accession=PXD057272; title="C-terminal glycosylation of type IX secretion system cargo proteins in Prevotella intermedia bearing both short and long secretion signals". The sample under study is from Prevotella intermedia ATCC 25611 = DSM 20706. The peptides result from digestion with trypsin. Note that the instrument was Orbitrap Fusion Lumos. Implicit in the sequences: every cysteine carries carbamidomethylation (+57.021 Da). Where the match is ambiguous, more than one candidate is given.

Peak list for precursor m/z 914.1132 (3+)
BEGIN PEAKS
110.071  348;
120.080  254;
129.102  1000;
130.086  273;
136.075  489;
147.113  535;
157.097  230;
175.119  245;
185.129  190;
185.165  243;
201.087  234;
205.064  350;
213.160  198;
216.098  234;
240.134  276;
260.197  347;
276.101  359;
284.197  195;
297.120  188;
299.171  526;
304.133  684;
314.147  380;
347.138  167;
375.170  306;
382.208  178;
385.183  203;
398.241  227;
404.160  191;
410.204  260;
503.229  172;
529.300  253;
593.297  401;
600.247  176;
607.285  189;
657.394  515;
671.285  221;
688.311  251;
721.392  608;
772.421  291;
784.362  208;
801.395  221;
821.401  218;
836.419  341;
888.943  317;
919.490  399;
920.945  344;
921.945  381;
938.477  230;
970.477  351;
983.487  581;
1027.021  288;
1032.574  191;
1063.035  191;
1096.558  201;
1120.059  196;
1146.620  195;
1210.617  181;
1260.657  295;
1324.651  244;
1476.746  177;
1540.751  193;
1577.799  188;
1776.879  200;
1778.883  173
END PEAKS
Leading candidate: VGM[+15.9949]AQNALVAETSQNNIFDKGM[+15.9949]ELK
Confidence in the match: 0.99
Other contenders: none
Precursor mass error: -1.1 ppm; Explained intensity: 81%; Bonds covered: 15 of 24; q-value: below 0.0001; Protein match: Phenylalanine--tRNA ligase beta subunit (pheT, A0A2A6EHW7); Position in protein: 653-677; Protein's organism: Prevotella intermedia; Observed mass: 2739.318 Da
Fragment matches: {"129.102": "a2", "304.133": "b3", "721.392": "y6", "983.487": "y8", "147.113": "y1", "299.171": "int NAL", "657.394": "y6-CH4SO", "593.297": "y5", "919.490": "y8-CH4SO", "314.147": "int AQN", "276.101": "int GM[+15.9949]A", "970.477": "y17^2", "205.064": "int GM[+15.9949]", "260.197": "y2", "920.945": "y16^2", "836.419": "y7", "888.943": "y16-CH4SO^2", "375.170": "b4", "1260.657": "y11-CH4SO", "772.421": "y7-CH4SO", "1027.021": "y18^2", "240.134": "b3-CH4SO", "130.086": "y1-NH3", "410.204": "y7-NH3^2", "120.080": "imm F", "529.300": "y5-CH4SO", "688.311": "b7", "1324.651": "y11", "185.165": "int LV-CO", "216.098": "int SQ", "201.087": "int AE", "938.477": "y17-CH4SO^2", "157.097": "b2", "398.241": "int NALV", "671.285": "b7-NH3", "801.395": "b8", "784.362": "b8-NH3", "385.183": "int AQNA", "1776.879": "y16-CH4SO", "213.160": "int LV", "284.197": "int ALV", "1146.620": "y10-CH4SO", "1032.574": "y9-CH4SO", "404.160": "int GM[+15.9949]AQ", "185.129": "int AL", "1210.617": "y10", "600.247": "b6-NH3", "503.229": "b5", "347.138": "int M[+15.9949]AQ"}